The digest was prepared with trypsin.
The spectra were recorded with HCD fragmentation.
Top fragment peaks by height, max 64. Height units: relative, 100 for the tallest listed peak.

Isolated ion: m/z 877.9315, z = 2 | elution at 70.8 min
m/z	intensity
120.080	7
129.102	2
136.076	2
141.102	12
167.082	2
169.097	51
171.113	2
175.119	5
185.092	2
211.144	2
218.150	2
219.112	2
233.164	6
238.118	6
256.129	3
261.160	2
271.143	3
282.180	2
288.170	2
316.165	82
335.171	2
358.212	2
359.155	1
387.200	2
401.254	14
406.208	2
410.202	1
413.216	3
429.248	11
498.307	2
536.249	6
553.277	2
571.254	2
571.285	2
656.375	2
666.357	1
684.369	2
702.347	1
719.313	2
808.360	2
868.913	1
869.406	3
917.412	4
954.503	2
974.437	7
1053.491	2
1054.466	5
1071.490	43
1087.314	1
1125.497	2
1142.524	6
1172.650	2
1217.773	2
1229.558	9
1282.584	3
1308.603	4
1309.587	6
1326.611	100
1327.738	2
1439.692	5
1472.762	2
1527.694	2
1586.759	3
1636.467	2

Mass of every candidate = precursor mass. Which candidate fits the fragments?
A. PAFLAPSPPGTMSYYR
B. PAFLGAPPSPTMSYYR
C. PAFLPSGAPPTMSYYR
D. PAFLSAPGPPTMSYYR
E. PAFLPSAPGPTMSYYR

Option E: PAFLPSAPGPTMSYYR. Count the b and y ions that match: 12 for A, 9 for B, 11 for C, 12 for D and 15 for E.

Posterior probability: 99%
Matched peaks:
  120.08 imm. F
  136.08 imm. Y
  141.10 a2
  167.08 int PS-H2O
  169.10 b2
  175.12 y1
  185.09 int PS
  211.14 int LP
  219.11 int AF
  233.16 int FL-CO
  238.12 int PSA-H2O
  256.13 int PSA
  261.16 int FL
  288.17 a3
  316.17 b3
  358.21 int FLP
  401.25 a4
  410.20 int PSAPG
  429.25 b4
  536.25 y9++
  571.25 y4-NH3
  656.38 a7
  666.36 b7-H2O
  684.37 b7
  719.31 y5
  917.41 y7
  974.44 y8
  1054.47 y9-NH3
  1071.49 y9
  1125.50 y10-NH3
  1142.52 y10
  1229.56 y11
  1308.60 y12-H2O
  1309.59 y12-NH3
  1326.61 y12
  1439.69 y13
  1586.76 y14